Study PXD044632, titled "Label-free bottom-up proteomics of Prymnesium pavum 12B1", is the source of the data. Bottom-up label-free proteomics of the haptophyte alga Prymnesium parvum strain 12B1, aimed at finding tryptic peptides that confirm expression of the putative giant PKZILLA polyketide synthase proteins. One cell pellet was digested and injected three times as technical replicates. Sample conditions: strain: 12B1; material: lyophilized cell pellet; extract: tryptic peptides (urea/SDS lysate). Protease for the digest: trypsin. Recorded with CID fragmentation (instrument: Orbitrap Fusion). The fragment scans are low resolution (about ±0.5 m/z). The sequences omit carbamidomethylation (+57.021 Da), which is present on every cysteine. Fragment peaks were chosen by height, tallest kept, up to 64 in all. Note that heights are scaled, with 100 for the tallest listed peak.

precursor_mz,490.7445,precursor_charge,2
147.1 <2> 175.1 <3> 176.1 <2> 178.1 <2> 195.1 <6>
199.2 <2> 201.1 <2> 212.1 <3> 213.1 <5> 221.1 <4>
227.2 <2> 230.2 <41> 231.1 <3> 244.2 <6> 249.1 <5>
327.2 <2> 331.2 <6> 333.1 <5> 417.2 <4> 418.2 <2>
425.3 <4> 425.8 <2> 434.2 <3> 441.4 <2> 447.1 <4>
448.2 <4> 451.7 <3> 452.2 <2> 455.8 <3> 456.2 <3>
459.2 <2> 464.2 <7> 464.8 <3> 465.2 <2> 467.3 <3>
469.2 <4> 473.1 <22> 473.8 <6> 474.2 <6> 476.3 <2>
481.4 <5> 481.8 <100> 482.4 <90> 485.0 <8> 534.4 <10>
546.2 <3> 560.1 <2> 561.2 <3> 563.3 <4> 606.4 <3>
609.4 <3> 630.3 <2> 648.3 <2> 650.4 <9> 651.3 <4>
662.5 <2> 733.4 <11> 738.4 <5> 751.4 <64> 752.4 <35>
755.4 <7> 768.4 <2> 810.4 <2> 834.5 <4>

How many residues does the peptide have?
8 amino acid residues.

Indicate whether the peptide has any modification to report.
No.

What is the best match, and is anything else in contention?
TQTSVMWK (near certain)

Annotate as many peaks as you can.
[(147.1, "y1"), (212.1, "b2-H2O"), (213.1, "b2-NH3"), (230.2, "b2"), (331.2, "b3"), (333.1, "y2"), (418.2, "b4"), (464.2, "y3"), (481.8, "p-H2O²⁺"), (563.3, "y4"), (630.3, "b6-H2O"), (648.3, "b6"), (650.4, "y5"), (651.3, "y5 M+1"), (733.4, "y6-H2O"), (751.4, "y6"), (752.4, "y6 M+1"), (834.5, "b7")]